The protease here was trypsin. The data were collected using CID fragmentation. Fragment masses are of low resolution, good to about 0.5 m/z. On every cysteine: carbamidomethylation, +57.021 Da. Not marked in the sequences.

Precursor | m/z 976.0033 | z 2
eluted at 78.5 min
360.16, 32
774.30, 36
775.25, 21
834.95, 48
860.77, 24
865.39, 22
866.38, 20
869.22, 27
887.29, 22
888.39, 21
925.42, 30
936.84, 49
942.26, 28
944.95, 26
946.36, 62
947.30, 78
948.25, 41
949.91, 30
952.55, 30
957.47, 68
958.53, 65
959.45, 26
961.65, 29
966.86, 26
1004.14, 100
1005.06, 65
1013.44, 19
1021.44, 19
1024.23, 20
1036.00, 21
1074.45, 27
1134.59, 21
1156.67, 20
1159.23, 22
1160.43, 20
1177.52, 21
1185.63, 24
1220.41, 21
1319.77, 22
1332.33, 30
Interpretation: LTYLEGNSWLWEVGGVK
Posterior probability: 90%
Also possible: none close
Modified residues: none; Molecular formula: C92H135N21O26; Calculated monoisotopic mass: 1949.9887 Da; Bonds covered: 4 of 16; Residues whose order the peaks leave open: L1-T2, Y3-W9, W11-V13, G14-K17
Labelled peaks:
360.16, 32 "y4"
774.30, 36 "y7"
775.25, 21 "y7 isotope"
834.95, 48 "unassigned"
860.77, 24 "unassigned"
865.39, 22 "unassigned"
866.38, 20 "unassigned"
869.22, 27 "y15^2+"
887.29, 22 "y8"
888.39, 21 "unassigned"
925.42, 30 "unassigned"
936.84, 49 "unassigned"
942.26, 28 "unassigned"
944.95, 26 "unassigned"
946.36, 62 "unassigned"
947.30, 78 "unassigned"
948.25, 41 "unassigned"
949.91, 30 "unassigned"
952.55, 30 "unassigned"
957.47, 68 "unassigned"
958.53, 65 "unassigned"
959.45, 26 "unassigned"
961.65, 29 "unassigned"
966.86, 26 "precursor-H2O^2+"
1004.14, 100 "unassigned"
1005.06, 65 "unassigned"
1013.44, 19 "unassigned"
1021.44, 19 "unassigned"
1024.23, 20 "unassigned"
1036.00, 21 "unassigned"
1074.45, 27 "unassigned"
1134.59, 21 "unassigned"
1156.67, 20 "unassigned"
1159.23, 22 "unassigned"
1160.43, 20 "unassigned"
1177.52, 21 "b10"
1185.63, 24 "unassigned"
1220.41, 21 "unassigned"
1319.77, 22 "unassigned"
1332.33, 30 "unassigned"